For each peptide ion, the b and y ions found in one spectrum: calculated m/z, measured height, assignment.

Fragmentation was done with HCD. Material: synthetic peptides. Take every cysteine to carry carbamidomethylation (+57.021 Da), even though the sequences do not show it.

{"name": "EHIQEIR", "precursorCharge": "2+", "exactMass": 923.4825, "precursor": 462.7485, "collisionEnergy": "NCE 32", "peakList": [[175.119, 170, "y1"], [267.109, 530, "b2"], [288.203, 370, "y2"], [380.193, 100, "b3"], [398.227, 310, "y6²⁺"], [417.246, 140, "y3"], [508.251, 40, "b4"], [545.304, 710, "y4"], [637.294, 20, "b5"], [658.388, 1000, "y5"], [795.447, 20, "y6"]]}

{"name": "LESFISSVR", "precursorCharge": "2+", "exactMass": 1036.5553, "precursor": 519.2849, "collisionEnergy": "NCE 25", "peakList": [[175.119, 20, "y1"], [243.134, 660, "b2"], [274.187, 10, "y2"], [330.166, 110, "b3"], [361.219, 60, "y3"], [398.222, 20, "y7²⁺"], [448.251, 350, "y4"], [462.743, 10, "y8²⁺"], [477.234, 40, "b4"], [561.336, 280, "y5"], [590.318, 20, "b5"], [708.404, 150, "y6"], [795.436, 1000, "y7"], [924.479, 100, "y8"]]}

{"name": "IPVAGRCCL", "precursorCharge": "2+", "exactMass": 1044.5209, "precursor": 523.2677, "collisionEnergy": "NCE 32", "peakList": [[132.102, 30, "y1"], [211.144, 120, "b2"], [310.213, 20, "b3"], [418.199, 20, "y7²⁺"], [457.720, 10, "b8²⁺"], [466.726, 720, "y8²⁺"], [608.264, 10, "y4"], [665.286, 200, "y5"], [736.323, 1000, "y6"], [835.391, 600, "y7"], [932.444, 370, "y8"]]}

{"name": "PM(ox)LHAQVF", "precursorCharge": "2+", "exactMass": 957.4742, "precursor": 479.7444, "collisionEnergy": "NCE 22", "peakList": [[166.086, 180, "y1"], [245.095, 20, "b2"], [265.155, 200, "y2"], [347.671, 730, "b6²⁺"], [358.180, 10, "b3"], [393.213, 20, "y3"], [397.205, 1000, "b7²⁺"], [464.250, 20, "y4"], [495.238, 60, "b4"], [566.276, 70, "b5"], [601.309, 10, "y5"], [694.334, 330, "b6"], [714.393, 20, "y6"], [793.403, 190, "b7"], [861.429, 20, "y7"]]}

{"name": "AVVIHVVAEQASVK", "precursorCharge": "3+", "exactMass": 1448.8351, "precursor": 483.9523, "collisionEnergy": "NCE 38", "peakList": [[147.113, 620, "y1"], [171.113, 720, "b2"], [246.181, 250, "y2"], [270.181, 120, "b3"], [333.213, 380, "y3"], [383.265, 20, "b4"], [404.250, 390, "y4"], [520.324, 200, "b5"], [532.309, 220, "y5"], [534.296, 690, "y10²⁺"], [590.838, 50, "y11²⁺"], [619.393, 220, "b6"], [640.372, 50, "y12²⁺"], [661.352, 220, "y6"], [718.461, 40, "b7"], [732.389, 540, "y7"], [789.498, 20, "b8"], [831.457, 1000, "y8"], [918.541, 20, "b9"], [930.525, 600, "y9"], [1067.584, 140, "y10"], [1180.668, 10, "y11"]]}

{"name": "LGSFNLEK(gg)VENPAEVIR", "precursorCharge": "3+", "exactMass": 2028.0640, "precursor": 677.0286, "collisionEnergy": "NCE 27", "peakList": [[171.113, 130, "b2"], [175.119, 110, "y1"], [258.145, 110, "b3"], [288.203, 80, "y2"], [342.706, 400, "y6²⁺"], [387.271, 90, "y3"], [399.727, 70, "y7²⁺"], [405.213, 30, "b4"], [516.314, 200, "y4"], [519.256, 80, "b5"], [587.351, 160, "y5"], [616.320, 80, "b10²⁺"], [632.340, 60, "b6"], [634.852, 120, "y10²⁺"], [673.341, 60, "b11²⁺"], [684.404, 1000, "y6"], [699.373, 150, "y11²⁺"], [755.915, 100, "y12²⁺"], [761.383, 100, "b7"], [798.447, 430, "y7"], [812.936, 110, "y13²⁺"], [886.471, 70, "y14²⁺"], [927.489, 350, "y8"], [929.987, 90, "y15²⁺"], [958.497, 200, "y16²⁺"], [1003.521, 110, "b8"], [1026.558, 130, "y9"], [1102.589, 80, "b9"], [1231.632, 60, "b10"]]}

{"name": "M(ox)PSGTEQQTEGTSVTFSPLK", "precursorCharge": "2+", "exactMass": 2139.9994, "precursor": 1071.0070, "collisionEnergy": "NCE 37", "peakList": [[147.113, 270, "y1"], [245.095, 380, "b2"], [260.197, 230, "y2"], [332.127, 50, "b3"], [357.250, 1000, "y3"], [389.149, 30, "b4"], [444.282, 720, "y4"], [490.197, 70, "b5"], [591.350, 220, "y5"], [619.239, 60, "b6"], [692.398, 360, "y6"], [791.466, 100, "y7"], [878.498, 170, "y8"], [979.546, 60, "y9"], [1036.567, 260, "y10"], [1165.610, 120, "y11"], [1266.658, 230, "y12"], [1394.716, 50, "y13"], [1651.817, 40, "y15"]]}

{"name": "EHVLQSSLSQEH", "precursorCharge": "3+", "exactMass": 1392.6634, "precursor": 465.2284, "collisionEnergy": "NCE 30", "peakList": [[156.077, 540, "y1"], [240.134, 340, "b4²⁺"], [250.609, 70, "y4²⁺"], [267.109, 450, "b2"], [285.119, 290, "y2"], [304.164, 110, "b5²⁺"], [307.151, 50, "y5²⁺"], [366.177, 480, "b3"], [413.178, 70, "y3"], [458.212, 40, "y8²⁺"], [479.261, 350, "b4"], [500.210, 1000, "y4"], [607.320, 200, "b5"], [613.294, 390, "y5"], [700.326, 200, "y6"], [781.384, 90, "b7"], [787.358, 150, "y7"]]}